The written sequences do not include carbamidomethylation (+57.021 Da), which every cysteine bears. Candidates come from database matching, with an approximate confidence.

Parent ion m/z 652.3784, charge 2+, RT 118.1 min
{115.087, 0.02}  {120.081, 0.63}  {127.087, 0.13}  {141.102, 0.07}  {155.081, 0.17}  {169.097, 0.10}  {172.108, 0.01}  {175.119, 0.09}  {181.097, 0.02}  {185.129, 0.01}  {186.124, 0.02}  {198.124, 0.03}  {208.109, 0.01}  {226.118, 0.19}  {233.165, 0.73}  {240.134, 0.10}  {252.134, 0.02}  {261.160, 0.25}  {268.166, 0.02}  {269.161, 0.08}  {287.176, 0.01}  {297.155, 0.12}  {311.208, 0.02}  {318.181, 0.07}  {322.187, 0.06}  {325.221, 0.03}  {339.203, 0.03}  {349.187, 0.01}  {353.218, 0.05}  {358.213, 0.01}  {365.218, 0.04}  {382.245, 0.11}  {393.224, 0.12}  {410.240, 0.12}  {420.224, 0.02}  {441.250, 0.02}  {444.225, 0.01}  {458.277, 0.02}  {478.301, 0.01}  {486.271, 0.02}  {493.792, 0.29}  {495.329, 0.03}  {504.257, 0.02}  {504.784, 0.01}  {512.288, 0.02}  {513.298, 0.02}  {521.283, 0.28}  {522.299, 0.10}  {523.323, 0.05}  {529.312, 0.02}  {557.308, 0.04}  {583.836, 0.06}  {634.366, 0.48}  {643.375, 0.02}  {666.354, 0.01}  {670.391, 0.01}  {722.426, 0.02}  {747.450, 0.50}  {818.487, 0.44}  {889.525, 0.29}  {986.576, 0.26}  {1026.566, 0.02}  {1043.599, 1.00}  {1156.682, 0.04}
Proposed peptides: {"FLGPAALLQAFR": "99%"}
Monoisotopic mass: 1302.7448 Da
Mass error: -2.0 ppm
Share of listed intensity explained: 89%
Bonds covered: 11 of 11
Measured neutral mass: 1302.742 Da
Fragment ions:
175.119	y1 +R
322.187	y2 +F
393.224	y3 +A
521.283	y4 +Q
634.366	y5 +L
747.450	y6 +L
818.487	y7 +A
889.525	y8 +A
986.576	y9 +P
493.792	y9²⁺
1043.599	y10 +G
522.299	y10²⁺
1156.682	y11 +L
261.160	b2 +FL
318.181	b3 +G
486.271	b5 +PA
557.308	b6 +A
670.391	b7 +L
504.257	y4-NH3
1026.566	y10-NH3
233.165	a2
458.277	a5
529.312	a6
643.375	prec-H2O²⁺
127.087	int GP-CO
141.102	int PA-CO
155.081	int GP
169.097	int PA
185.129	int AL
226.118	int GPA
240.134	int PAA
268.166	int LGP
297.155	int GPAA
339.203	int LGPA
353.218	int PAAL
120.081	imm(F)

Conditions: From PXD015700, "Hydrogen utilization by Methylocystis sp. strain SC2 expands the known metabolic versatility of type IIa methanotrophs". Origin (species): Methylocystis hydrogenophila. Recorded for this sample: strain: SC2; material: cells. Digestion was done with trypsin. Data were collected on Q Exactive.